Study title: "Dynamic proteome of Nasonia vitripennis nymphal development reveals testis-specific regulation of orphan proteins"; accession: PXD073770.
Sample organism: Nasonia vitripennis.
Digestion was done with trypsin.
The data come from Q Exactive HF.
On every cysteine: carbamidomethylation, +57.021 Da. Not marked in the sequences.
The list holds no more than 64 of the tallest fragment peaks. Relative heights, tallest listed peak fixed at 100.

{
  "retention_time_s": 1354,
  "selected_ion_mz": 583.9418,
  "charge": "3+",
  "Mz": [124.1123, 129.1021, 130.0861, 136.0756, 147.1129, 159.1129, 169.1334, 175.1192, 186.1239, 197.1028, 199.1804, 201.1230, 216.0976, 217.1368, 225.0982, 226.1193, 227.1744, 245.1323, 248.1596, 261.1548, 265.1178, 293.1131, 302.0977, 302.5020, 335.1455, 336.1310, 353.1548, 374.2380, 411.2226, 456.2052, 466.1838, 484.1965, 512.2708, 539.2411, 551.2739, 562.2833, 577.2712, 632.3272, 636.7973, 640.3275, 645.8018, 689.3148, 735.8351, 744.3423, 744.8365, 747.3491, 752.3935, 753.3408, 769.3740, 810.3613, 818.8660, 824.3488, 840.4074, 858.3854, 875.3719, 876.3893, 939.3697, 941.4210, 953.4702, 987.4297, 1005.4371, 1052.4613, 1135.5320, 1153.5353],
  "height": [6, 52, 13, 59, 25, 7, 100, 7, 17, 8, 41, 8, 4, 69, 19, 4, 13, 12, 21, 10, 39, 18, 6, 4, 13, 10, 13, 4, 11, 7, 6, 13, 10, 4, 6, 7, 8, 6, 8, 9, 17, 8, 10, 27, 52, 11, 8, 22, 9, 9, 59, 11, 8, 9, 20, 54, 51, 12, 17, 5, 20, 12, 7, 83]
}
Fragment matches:
147.1129 → y1
248.1596 → y2
411.2226 → y3
512.2708 → y4
640.3275 → y5
769.3740 → y6
840.4074 → y7
1153.5353 → y10
577.2712 → y10++
645.8018 → y11++
689.3148 → y12++
753.3408 → y13++
818.8660 → y14++
245.1323 → b2
129.1021 → y1-H2O
130.0861 → y1-NH3
1135.5320 → y10-H2O
636.7973 → y11-H2O++
744.3423 → y13-H2O++
744.8365 → y13-NH3++
810.3613 → y14-NH3++
217.1368 → a2
197.1028 → int. SH-CO
216.0976 → int. QS
225.0982 → int. SH
265.1178 → int. TY
335.1455 → int. QSH-H2O
353.1548 → int. QSH
484.1965 → int. MQSH
136.0756 → imm(Y)
Sequences that fit:
1) LMQSHPDTAEQTYTK - 99%
PTMs: none
Monoisotopic mass: 1748.8039 Da
Error: -0.2 ppm
Matched intensity: 57%
Cleavages seen: 12 of 14
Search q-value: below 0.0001
Likely also present: YEEDEELNK, charge 2, m/z 584.76; its peaks: y2 261.1548, b2 293.1131, y3 374.2380, y5 632.3272, y6 747.3491, y7 876.3893, y8 1005.4371